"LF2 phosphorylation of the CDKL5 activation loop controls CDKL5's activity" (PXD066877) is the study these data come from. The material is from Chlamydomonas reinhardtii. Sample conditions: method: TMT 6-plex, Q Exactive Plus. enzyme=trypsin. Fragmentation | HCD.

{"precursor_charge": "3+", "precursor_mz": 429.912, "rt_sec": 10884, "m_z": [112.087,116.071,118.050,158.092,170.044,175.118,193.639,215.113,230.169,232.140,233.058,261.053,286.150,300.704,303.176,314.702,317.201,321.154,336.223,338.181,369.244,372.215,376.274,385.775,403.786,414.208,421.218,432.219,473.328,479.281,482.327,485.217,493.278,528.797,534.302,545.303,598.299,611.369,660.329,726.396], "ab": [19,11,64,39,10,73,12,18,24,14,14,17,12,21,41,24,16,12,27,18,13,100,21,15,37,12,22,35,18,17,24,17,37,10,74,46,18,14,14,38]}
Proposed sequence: (tmt)-RLEDLEAGR - very high
Bonds covered: 7 of 8
Measured neutral mass: 1286.714 Da
Order taken from the database: L2-E3
Assignments:
y1: 175.118
y2: 232.140
y3: 303.176
y4: 432.219
y5: 545.303
y6: 660.329
b1^2+: 193.639
b3^2+: 314.702
b4^2+: 372.215
b6^2+: 493.278
b7^2+: 528.797
y1-17: 158.092
y2-17: 215.113
y3-17: 286.150
y4-18: 414.208
b2-17: 482.327
b3-17: 611.369
b4-17: 726.396
imm R-17: 112.087
cleaved tag: 230.169